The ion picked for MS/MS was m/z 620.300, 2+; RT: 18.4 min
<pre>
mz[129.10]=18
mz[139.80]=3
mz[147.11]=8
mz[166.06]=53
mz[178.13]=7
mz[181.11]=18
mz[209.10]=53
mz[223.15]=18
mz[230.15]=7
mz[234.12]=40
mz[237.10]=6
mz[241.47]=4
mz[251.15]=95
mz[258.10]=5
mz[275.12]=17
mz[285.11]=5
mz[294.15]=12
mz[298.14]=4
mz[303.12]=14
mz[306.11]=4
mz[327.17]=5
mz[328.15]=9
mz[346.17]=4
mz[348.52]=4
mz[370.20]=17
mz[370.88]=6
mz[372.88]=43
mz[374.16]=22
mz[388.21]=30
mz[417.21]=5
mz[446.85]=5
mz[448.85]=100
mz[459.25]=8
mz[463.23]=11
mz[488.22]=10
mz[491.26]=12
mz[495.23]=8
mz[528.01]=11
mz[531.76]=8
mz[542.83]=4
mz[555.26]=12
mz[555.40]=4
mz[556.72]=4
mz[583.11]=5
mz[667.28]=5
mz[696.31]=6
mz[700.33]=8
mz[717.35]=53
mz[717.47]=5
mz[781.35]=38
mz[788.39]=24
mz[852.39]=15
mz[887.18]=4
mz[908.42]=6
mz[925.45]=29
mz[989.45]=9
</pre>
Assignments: 251.15 (b2), 717.35 (y6-CH4SO), 781.35 (y6), 388.21 (b3), 925.45 (y8-CH4SO), 788.39 (y7-CH4SO), 223.15 (a2), 129.10 (y1-H2O), 370.20 (b3-H2O), 852.39 (y7), 294.15 (y2), 491.26 (y4-CH4SO), 555.26 (y4), 463.23 (y8-CH4SO 2+), 488.22 (int. PEFN), 989.45 (y8), 459.25 (b4), 495.23 (y8 2+), 147.11 (y1), 230.15 (y2-CH4SO), 667.28 (y5-NH3), 298.14 (int. APE)
Best candidate: IHHAPEFNM(ox)K [confident]
Calculated mass: 1238.5866 Da; Neutral mass: 1238.585 Da; Termini: one end was not made by the enzyme

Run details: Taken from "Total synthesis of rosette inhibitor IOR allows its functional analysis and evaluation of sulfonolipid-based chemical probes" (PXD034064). Digestion protease: trypsin.